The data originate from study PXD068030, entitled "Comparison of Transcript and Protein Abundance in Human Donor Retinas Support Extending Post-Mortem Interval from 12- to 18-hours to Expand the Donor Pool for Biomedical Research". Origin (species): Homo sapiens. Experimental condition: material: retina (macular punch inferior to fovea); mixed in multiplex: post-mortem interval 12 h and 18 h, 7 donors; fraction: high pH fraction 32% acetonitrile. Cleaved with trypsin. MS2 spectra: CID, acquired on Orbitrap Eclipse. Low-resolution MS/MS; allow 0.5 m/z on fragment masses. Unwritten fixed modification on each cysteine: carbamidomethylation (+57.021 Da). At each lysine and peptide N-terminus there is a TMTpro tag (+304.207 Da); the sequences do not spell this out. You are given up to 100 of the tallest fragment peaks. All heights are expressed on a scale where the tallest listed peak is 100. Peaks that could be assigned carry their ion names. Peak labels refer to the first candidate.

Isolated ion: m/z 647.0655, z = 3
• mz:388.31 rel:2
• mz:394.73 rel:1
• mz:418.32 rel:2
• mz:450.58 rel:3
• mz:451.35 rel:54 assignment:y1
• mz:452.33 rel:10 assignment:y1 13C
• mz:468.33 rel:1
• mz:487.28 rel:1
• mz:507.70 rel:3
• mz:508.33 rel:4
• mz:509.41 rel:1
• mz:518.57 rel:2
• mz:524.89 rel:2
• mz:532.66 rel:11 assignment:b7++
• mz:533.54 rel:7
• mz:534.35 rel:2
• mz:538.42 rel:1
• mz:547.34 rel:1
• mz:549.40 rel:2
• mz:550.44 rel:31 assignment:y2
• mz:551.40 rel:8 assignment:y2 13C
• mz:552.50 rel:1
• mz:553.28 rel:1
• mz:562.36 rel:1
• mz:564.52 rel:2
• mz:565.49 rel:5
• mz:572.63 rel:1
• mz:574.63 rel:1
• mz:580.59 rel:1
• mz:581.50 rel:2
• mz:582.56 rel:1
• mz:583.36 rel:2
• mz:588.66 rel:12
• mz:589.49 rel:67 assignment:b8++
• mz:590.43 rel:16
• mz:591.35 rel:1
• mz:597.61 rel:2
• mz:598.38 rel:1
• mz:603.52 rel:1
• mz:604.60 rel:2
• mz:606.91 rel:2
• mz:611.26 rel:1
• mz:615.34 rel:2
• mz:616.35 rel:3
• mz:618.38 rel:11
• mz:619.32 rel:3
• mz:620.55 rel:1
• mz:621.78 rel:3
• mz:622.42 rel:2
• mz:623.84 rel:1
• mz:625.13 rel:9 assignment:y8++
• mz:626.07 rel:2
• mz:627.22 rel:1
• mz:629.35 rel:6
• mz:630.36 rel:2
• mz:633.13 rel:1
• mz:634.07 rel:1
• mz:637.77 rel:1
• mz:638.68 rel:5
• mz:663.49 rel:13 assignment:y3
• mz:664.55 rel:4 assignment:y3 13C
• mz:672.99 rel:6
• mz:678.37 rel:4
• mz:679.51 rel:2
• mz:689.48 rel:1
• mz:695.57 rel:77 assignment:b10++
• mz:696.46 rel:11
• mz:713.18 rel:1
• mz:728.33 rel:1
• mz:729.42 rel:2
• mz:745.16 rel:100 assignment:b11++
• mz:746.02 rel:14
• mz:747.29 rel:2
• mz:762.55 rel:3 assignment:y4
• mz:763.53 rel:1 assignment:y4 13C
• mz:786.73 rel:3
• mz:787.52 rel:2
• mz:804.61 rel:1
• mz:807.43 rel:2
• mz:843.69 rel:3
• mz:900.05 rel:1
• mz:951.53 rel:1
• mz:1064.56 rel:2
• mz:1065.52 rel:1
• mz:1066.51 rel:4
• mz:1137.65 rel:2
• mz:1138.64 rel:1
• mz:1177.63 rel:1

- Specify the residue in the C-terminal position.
  Lysine, K.

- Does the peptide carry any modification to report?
  No reportable modification.

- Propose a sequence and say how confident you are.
  ISGEIMELVLVK, secure

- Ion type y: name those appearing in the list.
  y1, y2, y3, y4 and y8.

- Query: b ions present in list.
  b7, b8, b10 and b11.